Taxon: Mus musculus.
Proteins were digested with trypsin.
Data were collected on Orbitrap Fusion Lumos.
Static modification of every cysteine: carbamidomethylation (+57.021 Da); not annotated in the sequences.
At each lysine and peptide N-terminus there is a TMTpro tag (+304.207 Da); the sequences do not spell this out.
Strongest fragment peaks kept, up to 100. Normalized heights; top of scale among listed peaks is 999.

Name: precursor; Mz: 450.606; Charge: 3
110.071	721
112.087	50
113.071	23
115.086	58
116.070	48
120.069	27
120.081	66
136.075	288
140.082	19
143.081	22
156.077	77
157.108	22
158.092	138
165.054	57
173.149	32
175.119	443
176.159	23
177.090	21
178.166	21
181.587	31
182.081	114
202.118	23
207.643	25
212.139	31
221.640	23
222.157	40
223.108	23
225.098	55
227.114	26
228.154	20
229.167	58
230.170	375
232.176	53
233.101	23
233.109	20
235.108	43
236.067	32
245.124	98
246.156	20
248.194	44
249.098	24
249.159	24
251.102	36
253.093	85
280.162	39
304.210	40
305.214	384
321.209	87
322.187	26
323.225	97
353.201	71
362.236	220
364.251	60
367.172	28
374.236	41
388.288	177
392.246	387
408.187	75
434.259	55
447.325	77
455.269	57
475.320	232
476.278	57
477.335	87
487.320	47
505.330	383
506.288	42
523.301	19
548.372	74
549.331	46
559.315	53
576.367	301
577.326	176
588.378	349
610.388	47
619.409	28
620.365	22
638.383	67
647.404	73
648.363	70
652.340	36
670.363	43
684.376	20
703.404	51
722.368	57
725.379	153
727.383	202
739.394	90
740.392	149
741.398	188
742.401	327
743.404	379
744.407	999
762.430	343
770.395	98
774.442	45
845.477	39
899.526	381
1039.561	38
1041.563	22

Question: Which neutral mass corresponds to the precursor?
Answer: Take the m/z, subtract 1.00728, multiply what remains by 3, and you get 1348.796 Da.

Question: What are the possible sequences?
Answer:
1. SIAADHK | 99%

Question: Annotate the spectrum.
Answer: immonium H = 110.071; tag ion = 305.214; a1 = 364.251; b1 = 392.246; a2 = 477.335; b2-H2O = 487.320; b2 = 505.330; a3 = 548.372; b3 = 576.367; y2 = 588.378; a4 = 619.409; b4 = 647.404; y3 = 703.404; b5 = 762.430; y4 = 774.442; y5 = 845.477

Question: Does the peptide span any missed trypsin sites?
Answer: It has none.

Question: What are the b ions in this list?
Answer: b1, b2, b3, b4 and b5.